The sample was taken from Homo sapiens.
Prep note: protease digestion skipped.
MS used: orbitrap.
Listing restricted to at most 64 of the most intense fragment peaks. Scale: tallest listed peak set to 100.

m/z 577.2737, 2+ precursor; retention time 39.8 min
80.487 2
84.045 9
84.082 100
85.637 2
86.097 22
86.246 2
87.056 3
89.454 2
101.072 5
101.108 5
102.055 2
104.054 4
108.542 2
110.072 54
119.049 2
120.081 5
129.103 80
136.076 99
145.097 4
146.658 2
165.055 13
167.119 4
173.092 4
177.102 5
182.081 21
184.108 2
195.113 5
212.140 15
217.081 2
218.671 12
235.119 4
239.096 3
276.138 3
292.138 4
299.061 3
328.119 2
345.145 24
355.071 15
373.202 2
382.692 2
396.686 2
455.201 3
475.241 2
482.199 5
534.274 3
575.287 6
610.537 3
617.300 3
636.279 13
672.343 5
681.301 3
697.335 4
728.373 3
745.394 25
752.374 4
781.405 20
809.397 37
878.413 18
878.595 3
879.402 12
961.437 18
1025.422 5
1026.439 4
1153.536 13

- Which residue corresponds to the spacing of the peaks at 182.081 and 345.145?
  Subtraction gives 163.064, which matches the residue mass of tyrosine (Y) (163.063).

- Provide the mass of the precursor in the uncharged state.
  The value is 1152.533 Da, the product of (m/z − 1.00728) and 2.

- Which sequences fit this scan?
  KM(+15.99)LEGPHYY
Confidence: confident

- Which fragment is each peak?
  [(84.08, "imm(K-NH3)"), (136.08, "imm(Y)"), (110.07, "imm(H)"), (809.40, "b7"), (345.15, "y2"), (86.10, "imm(L/I)"), (182.08, "y1"), (781.41, "a7"), (878.41, "y7"), (961.44, "y8-CH4SO"), (212.14, "b2-CH4SO"), (1153.54, "precursor"), (636.28, "y5"), (84.05, "imm(E-H2O)"), (575.29, "b5"), (482.20, "y3"), (672.34, "b6"), (101.11, "a1"), (235.12, "internal PH"), (104.05, "imm(M)"), (276.14, "b2"), (102.06, "imm(E)"), (396.69, "b7-NH3++")]

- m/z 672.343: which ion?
  The peak at m/z 672.343 is assigned to b6, which represents the first 6 residues (KMLEGP), charge 1+.

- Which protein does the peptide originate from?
  Sortilin (SORT1, Q99523), residues 517 to 525.